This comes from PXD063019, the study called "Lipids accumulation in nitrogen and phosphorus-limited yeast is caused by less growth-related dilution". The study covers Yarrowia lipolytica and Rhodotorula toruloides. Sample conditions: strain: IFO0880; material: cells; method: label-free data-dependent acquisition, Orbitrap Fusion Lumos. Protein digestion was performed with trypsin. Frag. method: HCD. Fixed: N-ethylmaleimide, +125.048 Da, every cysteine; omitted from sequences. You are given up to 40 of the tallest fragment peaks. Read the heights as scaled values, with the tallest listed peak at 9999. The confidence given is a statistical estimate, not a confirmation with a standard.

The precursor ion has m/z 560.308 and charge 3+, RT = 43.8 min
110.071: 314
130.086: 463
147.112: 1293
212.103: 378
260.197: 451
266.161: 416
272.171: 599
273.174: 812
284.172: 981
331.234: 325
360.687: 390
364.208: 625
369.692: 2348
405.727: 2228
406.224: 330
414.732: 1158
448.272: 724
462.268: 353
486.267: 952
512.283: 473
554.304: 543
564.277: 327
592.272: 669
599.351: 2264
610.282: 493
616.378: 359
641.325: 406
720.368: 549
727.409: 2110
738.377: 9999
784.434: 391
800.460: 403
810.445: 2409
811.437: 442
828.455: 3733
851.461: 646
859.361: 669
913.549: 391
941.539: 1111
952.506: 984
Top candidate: RLESLQTLPEEVHK (confident)
Mods: none
Formula: C73H123N21O24
Monoisotopic mass: 1677.9050 Da
Explained intensity: 87%
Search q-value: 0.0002
Precursor neutral mass: 1677.902 Da
Ions assigned: 110.071 immonium H, 130.086 y1-NH3, 147.112 y1, 266.161 y2-H2O, 284.172 y2, 360.687 y6-H2O++, 364.208 b6++, 369.692 y6++, 405.727 b7-H2O++, 414.732 b7++, 462.268 b8-H2O++, 486.267 b4, 512.283 y4, 554.304 precursor-H2O+++, 592.272 internal-PEEVH, 599.351 b5, 641.325 y5, 720.368 y6-H2O, 727.409 b6, 738.377 y6, 800.460 a7, 810.445 b7-H2O, 811.437 b7-NH3, 828.455 b7, 851.461 y7, 913.549 a8, 941.539 b8, 952.506 y8